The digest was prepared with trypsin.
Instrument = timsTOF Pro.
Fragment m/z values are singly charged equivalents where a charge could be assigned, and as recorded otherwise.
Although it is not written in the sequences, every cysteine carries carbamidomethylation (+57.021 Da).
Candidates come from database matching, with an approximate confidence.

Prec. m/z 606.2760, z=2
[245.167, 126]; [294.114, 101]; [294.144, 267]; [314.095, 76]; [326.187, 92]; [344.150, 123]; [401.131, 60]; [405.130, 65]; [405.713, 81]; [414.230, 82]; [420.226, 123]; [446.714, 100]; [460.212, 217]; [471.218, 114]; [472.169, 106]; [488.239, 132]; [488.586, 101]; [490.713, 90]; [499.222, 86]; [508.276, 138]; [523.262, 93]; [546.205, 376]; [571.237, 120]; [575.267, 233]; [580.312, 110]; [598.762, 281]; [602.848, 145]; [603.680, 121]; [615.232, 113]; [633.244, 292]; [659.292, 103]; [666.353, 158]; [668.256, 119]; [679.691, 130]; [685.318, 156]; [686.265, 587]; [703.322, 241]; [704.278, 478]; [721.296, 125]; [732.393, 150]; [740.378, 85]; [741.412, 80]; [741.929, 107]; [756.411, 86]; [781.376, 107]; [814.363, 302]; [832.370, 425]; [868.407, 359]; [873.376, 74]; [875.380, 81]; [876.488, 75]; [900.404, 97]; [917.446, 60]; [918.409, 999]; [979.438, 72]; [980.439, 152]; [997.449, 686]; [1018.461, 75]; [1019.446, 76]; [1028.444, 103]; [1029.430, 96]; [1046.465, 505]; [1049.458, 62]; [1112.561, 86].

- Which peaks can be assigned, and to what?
  294.144 y2
344.150 b3
488.239 int. DSAK[hydroxyisobutyryl]
490.713 y8-NH3²⁺
499.222 y8²⁺
508.276 y3
546.205 b5
615.232 b6-H2O
633.244 b6
666.353 y5
686.265 b7-H2O
704.278 b7
781.376 y6
868.407 y7
900.404 b8-H2O
918.409 b8
979.438 y8-H2O
980.439 y8-NH3
997.449 y8
1028.444 b9-H2O
1029.430 b9-NH3
1046.465 b9

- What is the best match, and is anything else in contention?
  DVESDSAK[hydroxyisobutyryl]QF
P(correct): 90%

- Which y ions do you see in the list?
  y2, y3, y5, y6, y7 and y8.

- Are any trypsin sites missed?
  No missed cleavages.

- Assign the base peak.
  The ion b8 gives the peak at m/z 918.409; it corresponds to the first 8 residues (DVESDSAK), charge 1+.

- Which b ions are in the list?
  b3, b5, b6, b7, b8 and b9.